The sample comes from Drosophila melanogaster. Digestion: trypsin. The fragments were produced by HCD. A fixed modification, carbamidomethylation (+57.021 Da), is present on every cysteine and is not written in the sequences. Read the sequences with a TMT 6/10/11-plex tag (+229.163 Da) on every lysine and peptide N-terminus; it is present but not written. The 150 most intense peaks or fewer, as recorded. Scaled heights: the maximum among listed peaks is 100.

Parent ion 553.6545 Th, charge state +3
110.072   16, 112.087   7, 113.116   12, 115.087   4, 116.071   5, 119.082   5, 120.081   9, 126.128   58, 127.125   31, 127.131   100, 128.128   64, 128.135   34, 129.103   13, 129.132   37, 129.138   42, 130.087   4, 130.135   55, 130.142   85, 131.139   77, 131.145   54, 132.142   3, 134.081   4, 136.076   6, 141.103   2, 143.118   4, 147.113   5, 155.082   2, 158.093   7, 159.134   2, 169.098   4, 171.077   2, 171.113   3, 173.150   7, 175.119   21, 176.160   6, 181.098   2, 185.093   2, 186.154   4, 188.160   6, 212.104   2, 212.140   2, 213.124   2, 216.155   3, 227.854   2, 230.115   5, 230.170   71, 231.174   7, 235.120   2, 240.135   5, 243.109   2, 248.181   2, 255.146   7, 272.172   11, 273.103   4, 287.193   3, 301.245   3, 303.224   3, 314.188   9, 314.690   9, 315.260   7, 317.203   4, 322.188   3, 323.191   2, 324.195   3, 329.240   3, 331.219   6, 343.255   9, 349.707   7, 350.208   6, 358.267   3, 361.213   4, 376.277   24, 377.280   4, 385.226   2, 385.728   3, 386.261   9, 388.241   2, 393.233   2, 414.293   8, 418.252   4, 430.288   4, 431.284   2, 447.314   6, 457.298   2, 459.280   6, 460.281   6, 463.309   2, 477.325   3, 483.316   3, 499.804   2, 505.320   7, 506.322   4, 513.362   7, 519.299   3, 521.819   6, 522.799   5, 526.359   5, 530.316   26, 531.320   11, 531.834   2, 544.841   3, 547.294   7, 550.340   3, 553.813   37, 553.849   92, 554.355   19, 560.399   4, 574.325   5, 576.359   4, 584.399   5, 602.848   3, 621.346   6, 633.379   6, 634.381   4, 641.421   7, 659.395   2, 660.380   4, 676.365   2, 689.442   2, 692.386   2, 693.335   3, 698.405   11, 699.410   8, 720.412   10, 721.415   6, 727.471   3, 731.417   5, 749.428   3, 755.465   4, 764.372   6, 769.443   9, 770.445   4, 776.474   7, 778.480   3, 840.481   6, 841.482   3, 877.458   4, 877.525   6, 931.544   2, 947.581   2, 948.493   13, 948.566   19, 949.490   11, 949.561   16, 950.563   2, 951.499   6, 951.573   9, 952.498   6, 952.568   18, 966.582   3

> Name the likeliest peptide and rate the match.
1. SAAAPAAAVSGAEK | confident

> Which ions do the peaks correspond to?
- reporter ion, 126.128
- reporter ion, 127.125
- reporter ion, 127.131
- reporter ion, 128.128
- reporter ion, 128.135
- reporter ion, 129.132
- reporter ion, 129.138
- reporter ion, 130.135
- reporter ion, 130.142
- reporter ion, 131.139
- reporter ion, 131.145
- reporter ion 13C, 132.142
- tag ion, 230.170
- tag ion 13C, 231.174
- b1+, 317.203
- y1-H2O+, 358.267
- y1+, 376.277
- y1+ 13C, 377.280
- b2+, 388.241
- a3+, 431.284
- b3+, 459.280
- y2+, 505.320
- y2+ 13C, 506.322
- b4+, 530.316
- b4+ 13C, 531.320
- y3+, 576.359
- y4+, 633.379
- y4+ 13C, 634.381
- b6+, 698.405
- b6+ 13C, 699.410
- y5+, 720.412
- y5+ 13C, 721.415
- b7+, 769.443
- b7+ 13C, 770.445
- b8+, 840.481
- b8+ 13C, 841.482

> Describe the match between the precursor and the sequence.
m/z calculated: 553.6541. Resulting error: +0.7 ppm.

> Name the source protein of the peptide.
GM03767p (mRpL12, Q9VSR5), residues 22 to 35.

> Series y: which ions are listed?
y1, y2, y3, y4 and y5.

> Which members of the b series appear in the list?
b1, b2, b3, b4, b6, b7 and b8.